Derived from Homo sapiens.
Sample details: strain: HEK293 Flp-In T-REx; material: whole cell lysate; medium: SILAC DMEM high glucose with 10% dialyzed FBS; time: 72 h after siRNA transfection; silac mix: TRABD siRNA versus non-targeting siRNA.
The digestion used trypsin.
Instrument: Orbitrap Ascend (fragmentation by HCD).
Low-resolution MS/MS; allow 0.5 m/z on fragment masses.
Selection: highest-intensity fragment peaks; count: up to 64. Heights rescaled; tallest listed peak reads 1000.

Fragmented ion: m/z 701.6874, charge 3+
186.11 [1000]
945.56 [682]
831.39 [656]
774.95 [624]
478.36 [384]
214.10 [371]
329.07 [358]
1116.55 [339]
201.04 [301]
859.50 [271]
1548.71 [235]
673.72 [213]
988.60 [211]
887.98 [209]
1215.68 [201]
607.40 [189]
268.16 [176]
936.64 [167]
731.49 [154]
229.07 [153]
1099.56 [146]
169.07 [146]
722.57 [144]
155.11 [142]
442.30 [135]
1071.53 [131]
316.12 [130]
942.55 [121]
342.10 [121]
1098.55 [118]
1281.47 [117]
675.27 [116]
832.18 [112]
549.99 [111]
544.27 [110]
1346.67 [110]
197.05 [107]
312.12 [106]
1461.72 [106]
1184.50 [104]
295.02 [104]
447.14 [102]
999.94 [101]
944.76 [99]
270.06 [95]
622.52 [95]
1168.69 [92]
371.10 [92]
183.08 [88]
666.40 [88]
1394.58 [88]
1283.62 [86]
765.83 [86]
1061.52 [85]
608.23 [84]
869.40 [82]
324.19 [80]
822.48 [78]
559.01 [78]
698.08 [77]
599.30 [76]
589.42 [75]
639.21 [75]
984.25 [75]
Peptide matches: {"NVDLLSDMVQEHDEPILK[Label:13C(6)15N(2)]": "firm, 99%"}
Explained intensity: 70%
Bond coverage: 14 of 17
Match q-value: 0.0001
Taxon: Homo sapiens
Order not fixed by the main ion series: N1-V2, H12-D13, P15-I16
Peak annotations:
- 155.11: y1
- 268.16: y2
- 478.36: y4
- 607.40: y5
- 859.50: y7
- 988.60: y8
- 1116.55: y9
- 559.01: y9^2
- 1215.68: y10
- 1346.67: y11
- 673.72: y11^2
- 1461.72: y12
- 731.49: y12^2
- 1548.71: y13
- 774.95: y13^2
- 831.39: y14^2
- 887.98: y15^2
- 945.56: y16^2
- 214.10: b2
- 329.07: b3
- 442.30: b4
- 589.42: y5-H2O
- 1099.56: y9-NH3
- 599.30: y10-H2O^2
- 765.83: y13-H2O^2
- 822.48: y14-H2O^2
- 936.64: y16-H2O^2
- 197.05: b2-NH3
- 312.12: b3-NH3
- 186.11: a2
- 722.57: y6 or y12-H2O^2
- 1098.55: y9-H2O or b10-NH3